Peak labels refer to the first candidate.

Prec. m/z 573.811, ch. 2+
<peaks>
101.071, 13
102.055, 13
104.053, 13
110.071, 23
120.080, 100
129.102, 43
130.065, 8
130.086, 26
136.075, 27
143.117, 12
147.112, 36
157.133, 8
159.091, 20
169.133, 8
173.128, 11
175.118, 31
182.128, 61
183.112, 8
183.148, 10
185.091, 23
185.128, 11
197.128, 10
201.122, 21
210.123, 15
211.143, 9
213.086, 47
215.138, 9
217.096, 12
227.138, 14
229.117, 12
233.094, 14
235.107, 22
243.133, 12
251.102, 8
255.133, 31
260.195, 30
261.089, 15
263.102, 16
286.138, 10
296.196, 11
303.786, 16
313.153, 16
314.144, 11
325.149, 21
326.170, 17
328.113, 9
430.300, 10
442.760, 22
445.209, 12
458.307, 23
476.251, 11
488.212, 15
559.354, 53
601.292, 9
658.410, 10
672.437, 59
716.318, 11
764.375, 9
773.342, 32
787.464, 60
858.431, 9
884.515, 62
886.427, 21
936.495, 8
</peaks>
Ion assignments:
  175.118 y1 +R
  458.307 y4 +AVL
  559.354 y5 +T
  672.437 y6 +L
  787.464 y7 +D
  884.515 y8 +P
  442.760 y8^2
  263.102 b2 +FD
  235.107 a2
  326.170 int. PDL
  328.113 int. DPD
  120.080 Imm-F
Candidate: FDPDLTAVLR
Reliability: very high
Other possibilities: none in contention
Modifications: none; Chemical formula: C52H83N13O16; Calculated monoisotopic mass: 1145.6081 Da; Intensity explained: 35%; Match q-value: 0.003; Precursor neutral mass: 1145.607 Da; Specificity: one end was not made by the enzyme; Residues whose order the peaks leave open: F1-D2, A7-L9

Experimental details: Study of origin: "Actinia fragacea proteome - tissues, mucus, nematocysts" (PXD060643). The sample was obtained from Actinia fragacea. Recorded for this sample: extract: SDT buffer protein extract, trypsin digest. The protease used was trypsin. These are HCD spectra acquired on Q Exactive HF.